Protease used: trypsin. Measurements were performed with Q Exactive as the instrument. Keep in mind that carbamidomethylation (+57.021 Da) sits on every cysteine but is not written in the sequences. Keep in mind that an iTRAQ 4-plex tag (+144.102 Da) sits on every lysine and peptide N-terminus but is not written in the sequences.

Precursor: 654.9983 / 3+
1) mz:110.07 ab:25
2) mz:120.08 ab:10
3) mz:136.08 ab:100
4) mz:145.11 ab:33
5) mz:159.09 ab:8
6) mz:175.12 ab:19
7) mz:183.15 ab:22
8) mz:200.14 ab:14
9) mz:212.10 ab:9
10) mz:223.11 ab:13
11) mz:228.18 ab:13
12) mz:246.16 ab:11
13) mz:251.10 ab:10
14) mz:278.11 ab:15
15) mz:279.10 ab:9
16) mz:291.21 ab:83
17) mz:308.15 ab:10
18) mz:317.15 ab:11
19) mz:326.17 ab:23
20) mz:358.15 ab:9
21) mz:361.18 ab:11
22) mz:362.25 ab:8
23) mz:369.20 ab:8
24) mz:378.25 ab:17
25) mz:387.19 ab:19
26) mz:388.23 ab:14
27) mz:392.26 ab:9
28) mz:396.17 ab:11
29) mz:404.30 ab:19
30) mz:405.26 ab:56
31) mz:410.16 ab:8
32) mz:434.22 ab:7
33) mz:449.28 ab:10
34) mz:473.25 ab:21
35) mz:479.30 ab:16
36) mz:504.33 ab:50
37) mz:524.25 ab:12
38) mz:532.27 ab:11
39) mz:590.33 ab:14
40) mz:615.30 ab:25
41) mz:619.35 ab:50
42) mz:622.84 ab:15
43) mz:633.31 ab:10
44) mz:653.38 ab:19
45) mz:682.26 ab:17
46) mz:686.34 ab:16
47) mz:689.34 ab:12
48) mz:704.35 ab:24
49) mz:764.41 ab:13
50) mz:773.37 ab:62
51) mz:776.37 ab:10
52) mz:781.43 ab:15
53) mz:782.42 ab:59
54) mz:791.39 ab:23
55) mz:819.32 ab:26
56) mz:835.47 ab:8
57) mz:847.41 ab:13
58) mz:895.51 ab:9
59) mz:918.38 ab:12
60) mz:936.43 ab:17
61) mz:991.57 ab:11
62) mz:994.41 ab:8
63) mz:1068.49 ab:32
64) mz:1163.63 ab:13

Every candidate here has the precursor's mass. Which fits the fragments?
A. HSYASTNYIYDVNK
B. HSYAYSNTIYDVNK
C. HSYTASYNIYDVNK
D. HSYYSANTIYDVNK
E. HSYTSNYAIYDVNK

(C)
Ion types: b and y; matched: 10 for A, 9 for B, 12 for C, 9 for D and 10 for E.

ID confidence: very high, 99%
Peak labels: imm. Y at 136.08, y1+ at 291.21, b6-H2O+ at 773.37, y5+ at 782.42, y2+ at 405.26, y3+ at 504.33, y4+ at 619.35, tag ion at 145.11, b8+ at 1068.49, imm. H at 110.07, b4-H2O+ at 615.30, b5+ at 704.35, b6+ at 791.39, b6-H2O++ at 387.19, b7-H2O+ at 936.43, b5-H2O+ at 686.34, YN internal at 278.11, y2-NH3+ at 388.23, y5-H2O+ at 764.41, SY-CO internal at 223.11, b3+ at 532.27, b4+ at 633.31, SY internal at 251.10, b4-H2O++ at 308.15, y6+ at 895.51, YD internal at 279.10, b2+ at 369.20